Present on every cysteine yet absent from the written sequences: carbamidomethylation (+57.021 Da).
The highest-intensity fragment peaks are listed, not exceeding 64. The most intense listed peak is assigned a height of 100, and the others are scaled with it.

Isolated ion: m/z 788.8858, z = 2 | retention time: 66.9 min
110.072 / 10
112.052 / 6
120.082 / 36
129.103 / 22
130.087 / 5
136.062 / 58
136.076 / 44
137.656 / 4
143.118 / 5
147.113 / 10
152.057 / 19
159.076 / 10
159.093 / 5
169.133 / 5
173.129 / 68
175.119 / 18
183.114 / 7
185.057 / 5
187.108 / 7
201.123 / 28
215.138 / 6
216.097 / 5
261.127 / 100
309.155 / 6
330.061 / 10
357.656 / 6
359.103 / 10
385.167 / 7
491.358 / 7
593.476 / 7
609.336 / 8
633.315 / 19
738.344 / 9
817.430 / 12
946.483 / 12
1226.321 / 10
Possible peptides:
- TVESDVEALMNVNR (0.90)
Mods: none | Elemental formula: C64H109N19O25S | Calculated mass: 1575.7563 Da | Explained intensity: 27% | Backbone bonds with an ion: 5 of 13 | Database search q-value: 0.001 | Observed mass: 1575.757 Da | Residues the ladder does not order: T1-V2, E3-V6, A8-L9, M10-N13
Matched peaks: 173.13 -> a2; 175.12 -> y1; 183.11 -> b2-H2O; 201.12 -> b2; 633.32 -> y5; 817.43 -> y7; 946.48 -> y8

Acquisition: Proteomics-type runs of Bacillus samples. Recorded for this sample: organism: Bacillus sp. The digesting enzyme was trypsin.